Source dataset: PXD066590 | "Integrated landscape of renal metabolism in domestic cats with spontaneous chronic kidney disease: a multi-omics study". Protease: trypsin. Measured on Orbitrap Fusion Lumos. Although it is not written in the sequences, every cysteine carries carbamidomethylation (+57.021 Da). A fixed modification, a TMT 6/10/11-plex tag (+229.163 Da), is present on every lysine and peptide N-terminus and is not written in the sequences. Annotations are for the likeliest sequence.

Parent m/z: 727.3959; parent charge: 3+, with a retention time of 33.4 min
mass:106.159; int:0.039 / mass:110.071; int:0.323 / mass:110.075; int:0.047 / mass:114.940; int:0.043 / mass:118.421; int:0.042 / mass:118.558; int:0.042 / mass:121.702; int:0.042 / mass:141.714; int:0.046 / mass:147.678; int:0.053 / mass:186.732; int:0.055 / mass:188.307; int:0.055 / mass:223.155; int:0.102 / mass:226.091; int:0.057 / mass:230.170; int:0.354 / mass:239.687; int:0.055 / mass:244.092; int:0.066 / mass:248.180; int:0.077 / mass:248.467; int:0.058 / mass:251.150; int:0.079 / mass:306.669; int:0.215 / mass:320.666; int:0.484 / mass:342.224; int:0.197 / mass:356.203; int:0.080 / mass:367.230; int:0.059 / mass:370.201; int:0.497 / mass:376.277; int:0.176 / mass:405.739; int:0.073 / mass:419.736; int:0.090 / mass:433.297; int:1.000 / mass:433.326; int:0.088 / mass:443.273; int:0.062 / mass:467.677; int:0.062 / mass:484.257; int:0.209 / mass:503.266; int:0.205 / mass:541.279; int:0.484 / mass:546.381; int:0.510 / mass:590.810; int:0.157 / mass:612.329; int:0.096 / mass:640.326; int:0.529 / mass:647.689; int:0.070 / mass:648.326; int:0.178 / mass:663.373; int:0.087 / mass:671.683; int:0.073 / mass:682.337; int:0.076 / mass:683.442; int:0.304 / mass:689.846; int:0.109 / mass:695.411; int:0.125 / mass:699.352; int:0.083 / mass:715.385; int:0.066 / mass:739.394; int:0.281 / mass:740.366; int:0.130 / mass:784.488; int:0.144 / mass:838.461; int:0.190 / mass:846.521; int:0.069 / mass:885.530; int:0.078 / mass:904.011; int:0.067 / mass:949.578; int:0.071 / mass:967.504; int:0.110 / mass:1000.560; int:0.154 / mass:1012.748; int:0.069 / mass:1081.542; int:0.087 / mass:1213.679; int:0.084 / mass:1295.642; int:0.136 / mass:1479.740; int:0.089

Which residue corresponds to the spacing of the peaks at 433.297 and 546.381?
The gap comes to 113.084. The residue that fits is leucine or isoleucine (L/I), residue mass 113.084.

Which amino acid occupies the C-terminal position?
That is lysine (K).

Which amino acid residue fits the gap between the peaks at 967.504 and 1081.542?
The residue mass of asparagine (N) is 114.043, which matches the gap of 114.038.

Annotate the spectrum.
376.277 y1 +K | 433.297 y2 +G | 546.381 y3 +I | 683.442 y4 +H | 342.224 y4^2 | 784.488 y5 +T | 885.530 y6 +T | 443.273 y6^2 | 1000.560 y7 +D | 1213.679 y9 +NV | 503.266 b3 +DGT | 640.326 b4 +H | 320.666 b4^2 | 739.394 b5 +V | 370.201 b5^2 | 838.461 b6 +V | 419.736 b6^2 | 967.504 b7 +E | 484.257 b7^2 | 1081.542 b8 +N | 541.279 b8^2 | 590.810 b9^2 +V | 1295.642 b10 +D | 648.326 b10^2 | 689.846 b11-H2O^2 | 1479.740 b12-H2O | 740.366 b12-H2O^2 | 612.329 a4 | 223.155 int HI-CO | 244.092 int EN | 251.150 int HI | 110.071 imm H | 230.170 whole tag

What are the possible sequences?
DGTHVVENVDTTHIGK (very high)